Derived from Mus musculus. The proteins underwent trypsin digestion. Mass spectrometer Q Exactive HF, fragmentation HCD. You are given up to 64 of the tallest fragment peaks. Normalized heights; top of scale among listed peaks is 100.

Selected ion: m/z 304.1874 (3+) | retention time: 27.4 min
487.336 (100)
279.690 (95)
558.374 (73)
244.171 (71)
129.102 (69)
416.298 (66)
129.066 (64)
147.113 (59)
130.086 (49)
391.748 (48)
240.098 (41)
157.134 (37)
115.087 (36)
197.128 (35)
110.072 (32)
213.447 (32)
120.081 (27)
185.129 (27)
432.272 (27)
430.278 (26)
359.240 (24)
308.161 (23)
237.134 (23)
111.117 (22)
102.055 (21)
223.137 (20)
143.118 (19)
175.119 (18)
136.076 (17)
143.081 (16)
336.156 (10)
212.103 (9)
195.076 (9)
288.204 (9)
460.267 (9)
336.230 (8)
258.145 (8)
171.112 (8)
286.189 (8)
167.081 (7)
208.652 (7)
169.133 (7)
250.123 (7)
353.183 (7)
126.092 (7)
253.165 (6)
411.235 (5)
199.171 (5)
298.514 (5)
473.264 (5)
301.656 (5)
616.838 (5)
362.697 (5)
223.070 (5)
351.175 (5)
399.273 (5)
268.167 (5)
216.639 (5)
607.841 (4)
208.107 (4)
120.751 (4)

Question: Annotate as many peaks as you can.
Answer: [(147.113, "y(1) +K"), (416.298, "y(3) +LR"), (208.652, "y(3)^2+"), (487.336, "y(4) +A"), (244.171, "y(4)^2+"), (558.374, "y(5) +A"), (279.690, "y(5)^2+"), (353.183, "b(3) +(-17.03)-QIQ"), (129.102, "y(1)-H2O"), (130.086, "y(1)-NH3"), (286.189, "y(2)-NH3"), (399.273, "y(3)-NH3"), (391.748, "y(7)-NH3^2+"), (336.156, "b(3)-NH3"), (197.128, "a(2)"), (298.514, "p-NH3^3+"), (115.087, "AA-CO internal"), (143.081, "AA internal"), (157.134, "AL-CO internal"), (185.129, "AL internal")]

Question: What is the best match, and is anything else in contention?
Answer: (-17.03)-QIQAALRK
How sure: 90%